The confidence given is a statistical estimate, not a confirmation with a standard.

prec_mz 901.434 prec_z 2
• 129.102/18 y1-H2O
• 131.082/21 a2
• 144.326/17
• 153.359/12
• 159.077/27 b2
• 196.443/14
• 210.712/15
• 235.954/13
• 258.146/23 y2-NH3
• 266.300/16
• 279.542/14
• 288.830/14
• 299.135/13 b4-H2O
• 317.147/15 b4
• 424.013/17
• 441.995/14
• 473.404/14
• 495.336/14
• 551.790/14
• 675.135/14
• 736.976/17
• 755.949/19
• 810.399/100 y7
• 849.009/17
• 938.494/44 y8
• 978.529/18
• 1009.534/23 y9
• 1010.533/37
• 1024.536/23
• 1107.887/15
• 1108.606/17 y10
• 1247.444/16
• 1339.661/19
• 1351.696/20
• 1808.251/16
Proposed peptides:
1. SAGTFDDVAKPTSSYQK: 90%
PTMs: none
Elemental formula: C78H120N20O29
Protein: Cortactin (CTTN, A0A671XRS5)
Residues: 331-347
Order not shown by the fragments: S1-A2, G3-T4, F5-D7, P11-K17

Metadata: The sample was sourced from Sparus aurata. The sample: material: skin mucus; treatment: hypoxia. The proteins had been digested by trypsin. Note that the instrument was Q Exactive.